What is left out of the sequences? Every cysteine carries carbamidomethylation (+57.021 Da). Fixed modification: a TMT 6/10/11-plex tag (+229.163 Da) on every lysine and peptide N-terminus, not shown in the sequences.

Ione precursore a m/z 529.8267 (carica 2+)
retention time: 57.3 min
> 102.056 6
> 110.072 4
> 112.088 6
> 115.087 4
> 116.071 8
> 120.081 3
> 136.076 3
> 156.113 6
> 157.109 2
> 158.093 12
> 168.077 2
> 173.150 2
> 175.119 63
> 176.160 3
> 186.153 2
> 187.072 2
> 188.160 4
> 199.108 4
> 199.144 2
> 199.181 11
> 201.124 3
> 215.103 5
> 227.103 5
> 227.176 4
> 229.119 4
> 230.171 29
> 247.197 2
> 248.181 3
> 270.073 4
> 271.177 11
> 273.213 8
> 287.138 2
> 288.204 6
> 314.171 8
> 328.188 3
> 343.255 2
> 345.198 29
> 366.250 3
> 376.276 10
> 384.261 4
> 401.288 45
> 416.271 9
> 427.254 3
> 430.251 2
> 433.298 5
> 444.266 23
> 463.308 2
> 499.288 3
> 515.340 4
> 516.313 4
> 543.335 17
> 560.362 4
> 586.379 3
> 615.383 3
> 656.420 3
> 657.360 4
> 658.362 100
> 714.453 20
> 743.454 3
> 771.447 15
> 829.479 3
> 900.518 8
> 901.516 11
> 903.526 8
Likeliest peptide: DVVDLIR - confident
Mods: only the fixed ones; Chemical formula: C44[13C]4H84N11[15N]O14; Calculated mass: 1057.6334 Da; Bonds covered: 6 of 6; Observed mass: 1057.639 Da; Order not shown by the fragments: none
Ion assignments:
112.088	imm R-NH3
157.109	y1-H2O+
158.093	y1-NH3+
175.119	y1+
199.144	int VV
199.181	int LI-CO
201.124	int DL-CO
215.103	int VD
227.176	int LI
229.119	int DL
230.171	intact tag
271.177	y2-NH3+
288.204	y2+
314.171	int VVD
328.188	int VDL
345.198	b1+
384.261	y3-NH3+
401.288	y3+
416.271	a2+
427.254	int VVDL
444.266	b2+
499.288	y4-NH3+
515.340	a3+
516.313	y4+
543.335	b3+
615.383	y5+
658.362	b4+
714.453	y6+
743.454	a5+
771.447	b5+

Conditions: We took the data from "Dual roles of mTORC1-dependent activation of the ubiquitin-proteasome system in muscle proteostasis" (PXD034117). Source species: Mus musculus. Proteins were cut into peptides with trypsin. Spectra from Q Exactive HF.